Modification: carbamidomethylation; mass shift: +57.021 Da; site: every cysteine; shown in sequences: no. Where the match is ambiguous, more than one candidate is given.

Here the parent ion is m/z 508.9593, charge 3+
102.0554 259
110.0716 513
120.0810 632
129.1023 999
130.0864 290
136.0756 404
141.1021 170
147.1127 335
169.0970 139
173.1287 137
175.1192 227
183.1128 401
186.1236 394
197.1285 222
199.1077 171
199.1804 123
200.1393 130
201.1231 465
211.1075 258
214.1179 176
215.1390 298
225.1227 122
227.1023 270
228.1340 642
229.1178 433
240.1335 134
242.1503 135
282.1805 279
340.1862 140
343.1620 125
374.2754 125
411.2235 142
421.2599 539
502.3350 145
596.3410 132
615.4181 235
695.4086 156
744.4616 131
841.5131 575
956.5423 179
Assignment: LNVEIDPEIQKVK
How sure: confident
Chemical formula: C68H117N17O22; Error: +0.1 ppm; Matched intensity: 47%; Bonds covered: 8 of 12; From protein: Keratin, type II cytoskeletal 1 (KRT1, P04264); Precursor neutral mass: 1523.856 Da; Order not fixed by the main ion series: L1-N2, V3-I5, K11-V12
Fragment ions:
y1: 147.1127
y3: 374.2754
y4: 502.3350
y5: 615.4181
y6: 744.4616
y7: 841.5131
y7^2+: 421.2599
y8: 956.5423
b2: 228.1340
y1-H2O: 129.1023
y1-NH3: 130.0864
b2-NH3: 211.1075
a2: 200.1393
int PEI: 340.1862
int NVE: 343.1620
int PEIQK: 596.3410
int PEIQKV: 695.4086
immonium E: 102.0554

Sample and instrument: Sample origin: Homo sapiens. Sample conditions: material: peripheral blood mononuclear cells; treatment: inflammatory stimulation plus dexamethasone; extract: cytoplasmic proteins. For these spectra the fragmentation method was HCD.